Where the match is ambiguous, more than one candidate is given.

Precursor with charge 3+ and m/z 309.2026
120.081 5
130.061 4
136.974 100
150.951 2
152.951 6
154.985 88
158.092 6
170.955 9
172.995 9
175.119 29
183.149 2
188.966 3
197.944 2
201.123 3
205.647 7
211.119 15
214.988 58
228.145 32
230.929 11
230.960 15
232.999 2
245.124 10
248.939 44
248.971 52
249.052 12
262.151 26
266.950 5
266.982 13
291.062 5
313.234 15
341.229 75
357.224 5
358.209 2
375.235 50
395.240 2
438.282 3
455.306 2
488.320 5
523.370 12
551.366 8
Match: ARLPIISR - 0.99
Modifications: none; Formula: C41H76N14O10; Calculated mass: 924.5869 Da; Precursor mass error: -1.0 ppm; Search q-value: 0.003; From protein: SHC-transforming protein 1 (PTSG_05060, F2U9E5); Position in protein: 447-454; Organism: Salpingoeca rosetta; Measured neutral mass: 924.586 Da
Peak assignments: {"y1": 175.119, "y2": 262.151, "y3": 375.235, "y4": 488.320, "b2": 228.145, "b3": 341.229, "b4": 438.282, "b5": 551.366, "y1-NH3": 158.092, "y2-NH3": 245.124, "y3-H2O": 357.224, "y3-NH3": 358.209, "b2-NH3": 211.119, "a3": 313.234, "a5": 523.370}

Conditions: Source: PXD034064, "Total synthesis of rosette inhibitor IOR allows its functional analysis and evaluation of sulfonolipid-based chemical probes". For digestion, trypsin was used.